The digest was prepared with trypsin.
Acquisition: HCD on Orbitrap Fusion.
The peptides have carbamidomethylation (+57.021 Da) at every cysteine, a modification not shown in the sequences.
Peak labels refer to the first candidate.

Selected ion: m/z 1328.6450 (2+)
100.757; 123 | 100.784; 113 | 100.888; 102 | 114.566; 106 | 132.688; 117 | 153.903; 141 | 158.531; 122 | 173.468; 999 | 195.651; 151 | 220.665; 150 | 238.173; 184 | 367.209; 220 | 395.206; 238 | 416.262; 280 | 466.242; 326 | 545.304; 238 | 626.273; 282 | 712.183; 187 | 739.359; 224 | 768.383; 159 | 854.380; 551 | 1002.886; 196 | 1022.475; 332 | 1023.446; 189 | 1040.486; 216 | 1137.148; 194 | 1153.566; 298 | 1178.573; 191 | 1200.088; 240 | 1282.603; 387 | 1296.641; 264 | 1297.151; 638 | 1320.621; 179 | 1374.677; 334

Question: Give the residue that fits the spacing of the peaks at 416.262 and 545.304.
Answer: The difference is 129.042, which corresponds to glutamate (E), residue mass 129.043.

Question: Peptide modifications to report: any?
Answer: Yes, report oxidation on M17.

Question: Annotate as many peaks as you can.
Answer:
416.262 → y3 +LQR
545.304 → y4 +E
1178.573 → y9
1374.677 → y11 +PV
1200.088 → y20(2+)
395.206 → b4
466.242 → b5 +A
626.273 → b6 +C
739.359 → b7 +L
854.380 → b8 +D
1040.486 → b10 +SV
1153.566 → b11 +I
1282.603 → b12 +E
1022.475 → b10-H2O
367.209 → a4

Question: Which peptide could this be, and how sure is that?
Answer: {"GSIHACLDSVIEPVNCM(+15.99)LVELQR": 0.99}

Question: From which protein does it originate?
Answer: Reticulon-like protein (rtn1, B6JZ25), residues 305 to 327.

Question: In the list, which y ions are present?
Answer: y3, y4, y9, y11 and y20.

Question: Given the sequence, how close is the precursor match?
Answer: The theoretical value, m/z 1328.6482, yields a relative error of -2.4 ppm.